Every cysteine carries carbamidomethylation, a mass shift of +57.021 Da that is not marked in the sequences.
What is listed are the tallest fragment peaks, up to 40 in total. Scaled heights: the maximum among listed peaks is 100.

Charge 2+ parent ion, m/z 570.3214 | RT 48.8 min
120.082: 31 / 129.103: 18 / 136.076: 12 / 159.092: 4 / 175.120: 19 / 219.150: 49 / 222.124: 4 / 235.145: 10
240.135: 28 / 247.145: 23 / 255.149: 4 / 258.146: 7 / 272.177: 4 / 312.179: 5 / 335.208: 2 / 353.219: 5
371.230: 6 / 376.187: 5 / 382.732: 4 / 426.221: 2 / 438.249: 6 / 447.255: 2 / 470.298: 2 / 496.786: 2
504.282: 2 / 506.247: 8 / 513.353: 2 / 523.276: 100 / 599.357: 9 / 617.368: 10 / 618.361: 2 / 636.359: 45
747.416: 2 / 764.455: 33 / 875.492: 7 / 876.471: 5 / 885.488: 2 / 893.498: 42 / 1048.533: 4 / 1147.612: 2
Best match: FVEKLPNHR, confident
Modified residues: none; Chemical formula: C52H82N16O13; Mass error: +3.1 ppm; Explained intensity: 86%; Bonds covered: 8 of 8
Interpreted peaks: 175.120: y1 | 312.179: y2 | 426.221: y3 | 523.276: y4 | 636.359: y5 | 764.455: y6 | 382.732: y6++ | 893.498: y7 | 447.255: y7++ | 496.786: y8++ | 247.145: b2 | 376.187: b3 | 504.282: b4 | 617.368: b5 | 506.247: y4-NH3 | 875.492: y7-H2O | 876.471: y7-NH3 | 438.249: y7-H2O++ | 599.357: b5-H2O | 219.150: a2 | 240.135: internal EK-H2O | 258.146: internal EK | 353.219: internal EKL-H2O | 371.230: internal EKL | 470.298: internal VEKL | 120.082: imm(F)

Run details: Taxon: Homo sapiens. Fragmented by HCD.